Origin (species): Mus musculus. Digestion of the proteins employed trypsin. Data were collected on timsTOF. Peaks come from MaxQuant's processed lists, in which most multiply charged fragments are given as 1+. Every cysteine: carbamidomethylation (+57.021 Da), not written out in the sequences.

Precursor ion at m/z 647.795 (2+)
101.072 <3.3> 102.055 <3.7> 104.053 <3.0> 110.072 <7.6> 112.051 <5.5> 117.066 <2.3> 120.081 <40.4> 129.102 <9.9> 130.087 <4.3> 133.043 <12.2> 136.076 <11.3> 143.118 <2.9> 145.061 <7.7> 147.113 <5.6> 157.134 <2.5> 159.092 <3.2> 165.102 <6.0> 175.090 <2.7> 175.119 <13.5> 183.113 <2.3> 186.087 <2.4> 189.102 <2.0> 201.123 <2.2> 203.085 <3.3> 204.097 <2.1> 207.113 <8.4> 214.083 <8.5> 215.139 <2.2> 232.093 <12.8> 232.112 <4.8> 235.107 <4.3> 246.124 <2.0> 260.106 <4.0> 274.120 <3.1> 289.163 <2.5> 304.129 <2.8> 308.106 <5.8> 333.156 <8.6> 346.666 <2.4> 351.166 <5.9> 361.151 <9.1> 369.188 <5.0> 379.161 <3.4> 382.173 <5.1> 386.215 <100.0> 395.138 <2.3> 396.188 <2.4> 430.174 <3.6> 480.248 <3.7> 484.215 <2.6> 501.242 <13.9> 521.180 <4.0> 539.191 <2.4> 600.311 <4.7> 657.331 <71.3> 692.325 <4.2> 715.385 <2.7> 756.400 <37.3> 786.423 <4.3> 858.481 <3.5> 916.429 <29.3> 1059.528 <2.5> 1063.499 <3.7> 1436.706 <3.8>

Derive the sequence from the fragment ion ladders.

The neutral mass of the precursor (m/z 647.795, 2+) is 1293.575 Da.

y series, C-terminal residue first, counted from water plus a proton (19.018):
y1 175.119: +156.101 = R
y2 289.163: +114.044 = N
y3 386.215: +97.052 = P
y4 501.242: +115.027 = D
y5 600.311: +99.069 = V
y6 657.331: +57.020 = G
y7 756.400: +99.069 = V
y8 916.429: +160.029 = C(+57.02)
y9 1063.499: +147.070 = F
The gap from the last y ion to the whole peptide (MH+) is 231.08, which corresponds to a gap that fits A + C(+57.02) (order open)

b series from the N-terminal end, starting value H+ (1.007):
b2 145.061: +144.054 = a gap that fits G + S (order open)
b3 232.093: +87.032 = S
b4 379.161: +147.068 = F
b5 539.191: +160.030 = C(+57.02)

These steps get as far as (144.054 Da)SFCVGVDPNR, leaving the gaps open.

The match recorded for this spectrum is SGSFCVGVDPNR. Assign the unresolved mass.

144.054: SG, 144.053 by calculation
Its calculated mass is 1293.577 Da, and the precursor gives 1293.575.

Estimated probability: 99%
Peak identities: {"117.066": "a2", "120.081": "imm. F", "133.043": "imm. C(cam)", "145.061": "b2", "175.119": "y1", "204.097": "a3", "207.113": "internal SF-CO", "214.083": "b3-H2O", "232.093": "b3", "232.112": "internal CV-CO", "235.107": "internal SF", "260.106": "internal CV", "289.163": "y2", "308.106": "internal FC", "351.166": "a4", "361.151": "b4-H2O", "369.188": "y3-NH3", "379.161": "b4", "386.215": "y3", "395.138": "internal SFC", "484.215": "y4-NH3", "501.242": "y4", "521.180": "b5-H2O", "539.191": "b5", "600.311": "y5", "657.331": "y6", "756.400": "y7", "916.429": "y8", "1063.499": "y9"}